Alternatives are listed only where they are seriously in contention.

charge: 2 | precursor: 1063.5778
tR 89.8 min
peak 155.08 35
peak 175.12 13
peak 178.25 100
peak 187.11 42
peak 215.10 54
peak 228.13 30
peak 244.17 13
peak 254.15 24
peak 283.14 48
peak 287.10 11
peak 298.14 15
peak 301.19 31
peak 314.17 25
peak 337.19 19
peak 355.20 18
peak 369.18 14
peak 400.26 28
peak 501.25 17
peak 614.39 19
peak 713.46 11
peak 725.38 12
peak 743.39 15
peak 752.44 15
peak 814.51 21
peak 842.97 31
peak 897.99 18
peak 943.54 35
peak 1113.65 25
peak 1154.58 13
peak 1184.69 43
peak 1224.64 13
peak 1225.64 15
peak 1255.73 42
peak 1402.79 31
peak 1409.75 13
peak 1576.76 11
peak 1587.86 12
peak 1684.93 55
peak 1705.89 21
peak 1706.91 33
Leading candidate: DVVQPGQFAAK(+42.01)ETVTIVGPK
Assignment confidence: weak
Competing matches: DVVQPGQFAAK(+42.01)ETVTLVGPK - weak
Annotated peaks for the first candidate: 244.17 y2 +PK, 301.19 y3 +G, 400.26 y4 +V, 614.39 y6 +TI, 713.46 y7 +V, 814.51 y8 +T, 943.54 y9 +E, 1113.65 y10 +K(+42.01), 1184.69 y11 +A, 1255.73 y12 +A, 1402.79 y13 +F, 1587.86 y15 +GQ, 1684.93 y16 +P, 842.97 y16++, 215.10 b2 +DV, 314.17 b3 +V, 897.99 y17-H2O++, 187.11 a2, 155.08 int. PG, 228.13 int. VQ, 254.15 int. VGP, 283.14 int. QPG, 501.25 int. PGQFA

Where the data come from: Taxon: Moorella thermoacetica ATCC 39073. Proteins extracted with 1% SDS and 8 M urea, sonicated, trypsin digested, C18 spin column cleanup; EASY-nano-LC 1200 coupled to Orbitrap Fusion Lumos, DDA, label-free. Conditions of this sample: strain: ATCC 39073. Proteins were cut into peptides with trypsin. Instrument = Orbitrap Fusion Lumos; fragmentation = HCD.